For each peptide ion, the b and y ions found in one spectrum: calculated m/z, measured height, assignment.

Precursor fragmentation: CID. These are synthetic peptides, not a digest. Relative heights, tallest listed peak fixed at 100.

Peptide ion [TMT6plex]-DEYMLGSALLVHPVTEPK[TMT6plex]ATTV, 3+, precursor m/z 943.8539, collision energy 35
345.197   2 b1
474.240   3 b2
538.313   1 y8^2+
587.848   1 y9^2+
636.374   9 y10^2+
637.303   8 b3
704.904   11 y11^2+
748.477   2 y5
754.438   1 y12^2+
768.344   17 b4
779.910   41 b12^2+
810.980   4 y13^2+
828.437   9 b13^2+
845.529   35 y6
867.522   4 y14^2+
877.971   8 b14^2+
881.428   12 b5
903.040   2 y15^2+
974.572   9 y7
975.067   6 y17^2+
993.016   12 b16^2+
1025.481   4 b7
1031.609   3 y18^2+
1075.620   14 y8
1096.518   18 b8
1097.129   10 y19^2+
1174.688   12 y9
1178.661   4 y20^2+
1209.602   17 b9
1243.182   4 y21^2+
1255.690   1 b19^2+
1271.741   100 y10
1322.686   22 b10
1408.800   15 y11
1421.755   35 b11
1507.868   3 y12
1558.814   3 b12

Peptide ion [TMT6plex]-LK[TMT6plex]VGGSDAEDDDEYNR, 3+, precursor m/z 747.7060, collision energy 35
343.254   3 b1
350.760   7 b2^2+
400.294   6 b3^2+
428.805   6 b4^2+
452.225   14 y3
457.315   6 b5^2+
500.831   6 b6^2+
558.345   100 b7^2+
563.718   4 y9^2+
581.268   47 y4
593.863   11 b8^2+
658.385   24 b9^2+
696.295   31 y5
700.512   3 b2
715.898   64 b10^2+
773.412   41 b11^2+
799.581   2 b3
811.322   24 y6
830.925   53 b12^2+
856.602   1 b4
895.446   22 b13^2+
926.349   10 y7
949.932   11 y15^2+
976.978   8 b14^2+
1034.000   22 b15^2+
1055.391   5 y8
1115.682   2 b7
1126.428   28 y9
1241.455   2 y10
1328.487   1 y11
1385.509   2 y12
1442.530   4 y13
1541.599   2 y14

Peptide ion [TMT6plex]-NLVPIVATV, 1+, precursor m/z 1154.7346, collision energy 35
344.213   8 b1
457.297   40 b2
556.366   100 b3
599.376   10 y6
653.418   5 b4
698.445   1 y7
766.502   35 b5
865.571   53 b6
936.608   47 b7
1037.656   33 b8

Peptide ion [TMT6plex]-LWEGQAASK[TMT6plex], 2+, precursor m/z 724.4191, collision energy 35
343.254   51 b1
376.276   22 y1
463.308   39 y2
529.334   36 b2
534.345   40 y3
553.296   2 y8^2+
605.382   43 y4
658.376   86 b3
715.398   85 b4
733.441   7 y5
790.462   100 y6
843.456   37 b5
914.493   31 b6
919.505   43 y7
985.530   29 b7
1072.562   15 b8
1105.584   86 y8

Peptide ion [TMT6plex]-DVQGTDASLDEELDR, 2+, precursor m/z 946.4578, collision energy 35
345.197   22 b1
403.230   7 y3
444.266   14 b2
445.217   2 y7^2+
532.273   12 y4
572.324   21 b3
629.346   7 b4
661.315   65 y5
730.393   8 b5
776.342   7 y6
845.420   100 b6
889.426   5 y7
916.457   16 b7
976.458   9 y8
1003.489   10 b8
1047.495   94 y9
1116.573   8 b9
1162.522   9 y10
1231.600   67 b10
1263.570   6 y11
1320.591   24 y12
1360.643   12 b11
1448.650   4 y13
1489.686   9 b12
1547.718   16 y14
1602.770   2 b13
1717.797   26 b14

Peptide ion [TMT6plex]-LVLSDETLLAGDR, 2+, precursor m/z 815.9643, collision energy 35
343.254   43 b1
347.167   3 y3
418.204   8 y4
442.323   49 b2
531.289   9 y5
555.407   33 b3
642.439   15 b4
644.373   7 y6
644.841   1 y12^2+
745.420   33 y7
757.466   100 b5
874.463   90 y8
886.508   26 b6
987.556   23 b7
989.490   19 y9
1076.522   62 y10
1100.640   25 b8
1189.606   70 y11
1213.724   22 b9
1284.761   14 b10
1288.674   69 y12
1341.783   1 b11
1456.810   33 b12

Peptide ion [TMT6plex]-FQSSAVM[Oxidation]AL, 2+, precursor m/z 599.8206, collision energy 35
203.139   11 y2
350.174   50 y3
449.243   17 y4
505.297   17 b2
520.280   17 y5
592.329   11 b3
679.361   11 b4
750.398   28 b5
849.467   100 b6
996.502   44 b7
1067.539   6 b8

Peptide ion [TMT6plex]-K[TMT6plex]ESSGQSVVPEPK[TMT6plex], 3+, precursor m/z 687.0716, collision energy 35
350.216   2 y4^2+
358.739   1 b2^2+
376.276   2 y1
399.750   1 y5^2+
473.328   33 y2
474.282   8 b5^2+
538.311   8 b6^2+
581.827   16 b7^2+
602.371   2 y3
631.361   100 b8^2+
672.372   5 y11^2+
680.895   6 b9^2+
699.424   43 y4
793.943   8 b11^2+
798.492   7 y5
897.561   1 y6
1261.715   2 b8
1360.784   4 b9

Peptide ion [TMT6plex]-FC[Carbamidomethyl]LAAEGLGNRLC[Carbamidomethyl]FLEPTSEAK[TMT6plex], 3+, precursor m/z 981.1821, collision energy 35
376.276   9 y1
377.239   8 b1
431.248   2 y6^2+
447.313   14 y2
495.769   1 y7^2+
537.269   10 b2
576.355   5 y3
650.353   9 b3
663.387   9 y4
705.860   3 y10^2+
709.874   8 b11^2+
721.390   15 b4
764.435   4 y5
766.416   4 b12^2+
792.428   14 b5
840.453   1 y12^2+
846.432   11 b13^2+
861.488   67 y6
897.474   6 y13^2+
919.966   24 b14^2+
921.470   46 b6
925.985   6 y14^2+
990.531   9 y7
1011.038   41 y16^2+
1041.029   100 b16^2+
1075.559   14 y17^2+
1089.556   2 b17^2+
1091.576   8 b8
1103.615   8 y8
1111.078   23 y18^2+
1140.079   3 b18^2+
1146.596   17 y19^2+
1148.597   8 b9
1183.595   5 b19^2+
1203.138   4 y20^2+
1248.117   25 b20^2+
1250.683   5 y9
1262.640   1 b10
1283.635   32 b21^2+
1410.714   4 y10
1418.741   1 b11
1523.798   4 y11
1531.825   2 b12
1952.008   1 b15

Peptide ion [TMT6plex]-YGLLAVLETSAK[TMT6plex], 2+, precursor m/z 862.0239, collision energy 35
376.276   29 y1
393.234   16 b1
447.313   21 y2
450.255   27 b2
534.345   25 y3
563.339   64 b3
635.393   56 y4
676.423   67 b4
747.460   100 b5
764.435   52 y5
846.529   85 b6
877.519   79 y6
959.613   39 b7
976.588   55 y7
1047.625   65 y8
1088.655   38 b8
1160.709   42 y9
1189.703   12 b9
1273.793   5 y10
1276.735   6 b10
1330.814   26 y11
1347.772   2 b11

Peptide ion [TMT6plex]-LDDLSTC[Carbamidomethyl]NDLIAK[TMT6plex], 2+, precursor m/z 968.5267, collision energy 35
343.254   7 b1
376.276   21 y1
447.313   38 y2
458.281   37 b2
560.397   14 y3
573.308   100 b3
673.481   64 y4
686.392   21 b4
773.424   14 b5
788.508   8 y5
874.472   7 b6
902.551   10 y6
1034.503   4 b7
1062.582   14 y7
1148.546   6 b8
1163.629   17 y8
1250.661   29 y9
1263.572   65 b9
1363.745   60 y10
1376.656   19 b10
1478.772   22 y11
1489.741   25 b11
1560.778   14 b12
1593.799   10 y12

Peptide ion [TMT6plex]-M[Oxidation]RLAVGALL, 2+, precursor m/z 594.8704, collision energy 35
245.186   7 y2
359.218   2 b4^2+
377.206   1 b1
406.771   4 y8^2+
408.752   10 b5^2+
437.263   8 b6^2+
472.313   11 y5
472.781   36 b7^2+
529.323   100 b8^2+
533.307   2 b2
543.350   3 y6
646.391   2 b3
656.434   1 y7
717.428   3 b4
812.535   8 y8
816.496   5 b5
873.518   2 b6
944.555   10 b7
1057.639   1 b8

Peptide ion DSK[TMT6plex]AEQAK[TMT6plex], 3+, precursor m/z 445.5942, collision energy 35
188.642   1 y1^2+
203.066   5 b2
280.666   8 b3^2+
288.189   33 y3^2+
316.184   15 b4^2+
352.711   11 y4^2+
376.276   66 y1
380.706   100 b5^2+
388.229   13 y5^2+
444.735   2 b6^2+
447.313   2 y2
480.253   45 b7^2+
560.324   28 b3
566.858   4 y6^2+
575.371   99 y3
631.361   27 b4
704.414   7 y4
760.404   33 b5